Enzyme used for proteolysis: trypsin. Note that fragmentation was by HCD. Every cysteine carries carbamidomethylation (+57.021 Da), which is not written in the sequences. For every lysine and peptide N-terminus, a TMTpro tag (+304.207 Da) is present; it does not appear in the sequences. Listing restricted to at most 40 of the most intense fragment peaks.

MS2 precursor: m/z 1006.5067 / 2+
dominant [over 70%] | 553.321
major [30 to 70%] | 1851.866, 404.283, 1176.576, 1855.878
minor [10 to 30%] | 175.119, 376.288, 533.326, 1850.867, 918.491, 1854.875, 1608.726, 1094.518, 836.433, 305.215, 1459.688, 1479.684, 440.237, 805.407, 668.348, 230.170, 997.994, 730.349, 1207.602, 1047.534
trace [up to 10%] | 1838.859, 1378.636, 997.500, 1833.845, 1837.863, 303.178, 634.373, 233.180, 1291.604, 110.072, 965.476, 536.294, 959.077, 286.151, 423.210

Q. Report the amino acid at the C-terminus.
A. R = arginine.

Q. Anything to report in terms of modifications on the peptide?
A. No, there is none to report.

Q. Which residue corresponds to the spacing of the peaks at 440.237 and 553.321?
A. The spacing of 113.084 matches leucine or isoleucine (L/I), whose residue mass is 113.084.

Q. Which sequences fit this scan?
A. VETSDEEIHDLHQR
Posterior probability: 0.99
Close rivals: none in contention

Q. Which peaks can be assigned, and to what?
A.
175.119,y1
303.178,y2
440.237,y3
553.321,y4
668.348,y5
805.407,y6
918.491,y7
1047.534,y8
1176.576,y9
1291.604,y10
1378.636,y11
1479.684,y12
1608.726,y13
404.283,b1
533.326,b2
634.373,b3
836.433,b5
965.476,b6
1094.518,b7
1207.602,b8
1459.688,b10
730.349,b10^2+
286.151,y2-NH3
423.210,y3-NH3
536.294,y4-NH3
376.288,a1
997.500,precursor-H2O^2+
997.994,precursor-NH3^2+
110.072,imm(H)
305.215,tag ion

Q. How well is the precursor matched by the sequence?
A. Error in ppm: +2.8 (calculated m/z 1006.5038).

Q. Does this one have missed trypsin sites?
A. None present.